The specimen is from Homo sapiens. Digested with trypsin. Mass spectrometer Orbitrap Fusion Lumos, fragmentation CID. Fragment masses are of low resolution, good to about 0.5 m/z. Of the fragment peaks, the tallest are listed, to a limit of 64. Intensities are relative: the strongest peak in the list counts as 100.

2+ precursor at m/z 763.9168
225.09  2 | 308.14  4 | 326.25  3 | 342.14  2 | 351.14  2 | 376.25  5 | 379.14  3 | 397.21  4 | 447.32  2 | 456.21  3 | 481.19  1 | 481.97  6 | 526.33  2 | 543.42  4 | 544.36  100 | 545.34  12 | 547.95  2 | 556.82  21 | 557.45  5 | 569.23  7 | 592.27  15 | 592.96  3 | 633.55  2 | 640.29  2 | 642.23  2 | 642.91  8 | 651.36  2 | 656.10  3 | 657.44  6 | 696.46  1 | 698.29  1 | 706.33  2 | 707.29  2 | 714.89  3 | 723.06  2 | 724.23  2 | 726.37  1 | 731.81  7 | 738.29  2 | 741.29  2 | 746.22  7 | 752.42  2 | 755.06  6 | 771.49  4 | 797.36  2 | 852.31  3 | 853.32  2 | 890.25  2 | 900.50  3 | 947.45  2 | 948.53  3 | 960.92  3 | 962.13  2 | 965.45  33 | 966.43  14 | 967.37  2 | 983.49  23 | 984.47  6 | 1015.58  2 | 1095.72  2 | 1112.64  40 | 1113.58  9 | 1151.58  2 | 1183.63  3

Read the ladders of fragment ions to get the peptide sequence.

The precursor's neutral mass is 1525.819 Da, given m/z 763.9168 and charge 2+.

y ladder as read from the C-terminus, with water plus a proton (19.018) as the base:
y1 376.25: +357.23 = K(+229.16)
y2 447.32: +71.07 = A
y3 544.36: +97.04 = P
y4 657.44: +113.08 = L/I
y5 771.49: +114.05 = N
y6 900.50: +129.01 = E
y7 1015.58: +115.08 = D
y8 1112.64: +97.06 = P
y9 1183.63: +70.99 = A
Gap from the last y ion to MH+: 343.20 = a gap, not read here

Take a proton (1.007) as the start and read the b series from the N-terminus:
b? 983.49: +982.48 = a gap, not read here
b? 1151.58: +168.09 = a gap consistent with A + P
Whole peptide (MH+, less water) minus the last b ion: 357.24 = K(+229.16)

Putting the steps together: {343.20}APDENLPAK(+229.16). This is not a full sequence. Mass does not tell L from I, so L stands for either.

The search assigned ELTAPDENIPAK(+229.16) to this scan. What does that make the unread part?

Gap 343.20 -> ELT (343.174)
Peptide mass: 1525.819 Da (calculated).

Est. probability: 99%
Ion assignments:
225.09	b2-H2O+
326.25	b3-H2O+
376.25	y1+
397.21	b4-H2O+
447.32	y2+
544.36	y3+
545.34	y3+ isotope
556.82	y8++
592.27	y9++
642.91	y10++
657.44	y4+
738.29	b7-H2O+
755.06	precursor-H2O++
771.49	y5+
852.31	b8-H2O+
900.50	y6+
965.45	b9-H2O+
983.49	b9+
984.47	b9+ isotope
1015.58	y7+
1112.64	y8+
1113.58	y8+ isotope
1151.58	b11+
1183.63	y9+